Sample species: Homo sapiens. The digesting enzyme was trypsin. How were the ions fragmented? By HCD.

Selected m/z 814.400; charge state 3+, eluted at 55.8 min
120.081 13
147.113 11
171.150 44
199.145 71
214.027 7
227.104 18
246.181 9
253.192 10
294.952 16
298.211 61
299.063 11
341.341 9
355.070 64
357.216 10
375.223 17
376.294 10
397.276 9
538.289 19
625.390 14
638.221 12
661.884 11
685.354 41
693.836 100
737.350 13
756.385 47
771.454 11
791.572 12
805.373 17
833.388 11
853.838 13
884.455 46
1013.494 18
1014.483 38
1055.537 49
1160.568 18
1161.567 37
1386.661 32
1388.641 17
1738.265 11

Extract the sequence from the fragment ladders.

The precursor, m/z 814.400 with charge state 3+, has neutral mass 2440.178 Da.

Take water plus a proton (19.018) as the start and read the y series from the C-terminus:
y1 147.113: +128.095 = K
y2 246.181: +99.068 = V
y3 375.223: +129.042 = E
y4 538.289: +163.066 = Y
y5 685.354: +147.065 = F
y6 756.385: +71.031 = A
y7 884.455: +128.070 = Q
y8 1013.494: +129.039 = E
y9 1160.568: +147.074 = F
y11 1386.661: +226.093 = possibly E + P
Subtract the last y ion from the whole peptide (MH+): 1054.52 = an unread stretch

Reading from the N-terminal end, the b series starts at a proton (1.007):
b2 199.145: +198.138 = possibly V + V
b3 298.211: +99.066 = V
b4 397.276: +99.065 = V
b6 625.390: +228.114 = possibly D + L/I, or E + V
b ion 1055.537: +430.147 = an unread stretch

Result: <gap 198.138>VV<gap 228.114><gap 430.147><gap 226.093>FEQAFYEVK, incomplete where a mass is shown.

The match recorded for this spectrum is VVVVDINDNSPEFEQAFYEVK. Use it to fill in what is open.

198.138 Da is VV, whose residues add up to 198.137.
228.114 Da is DI, whose residues add up to 228.111.
430.147 Da is NDNS, whose residues add up to 430.145.
226.093 Da is PE, whose residues add up to 226.095.
The peptide's calculated mass is 2440.180 Da.

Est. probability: 99%
Matched peaks: 693.836 = y11(2+); 199.145 = b2; 298.211 = b3; 1055.537 = b10; 756.385 = y6; 884.455 = y7; 171.150 = a2; 685.354 = y5; 1386.661 = y11; 538.289 = y4; 227.104 = internal PE; 1013.494 = y8; 1160.568 = y9; 375.223 = y3; 625.390 = b6; 120.081 = immonium F; 737.350 = y12(2+); 147.113 = y1; 357.216 = y3-18; 397.276 = b4; 246.181 = y2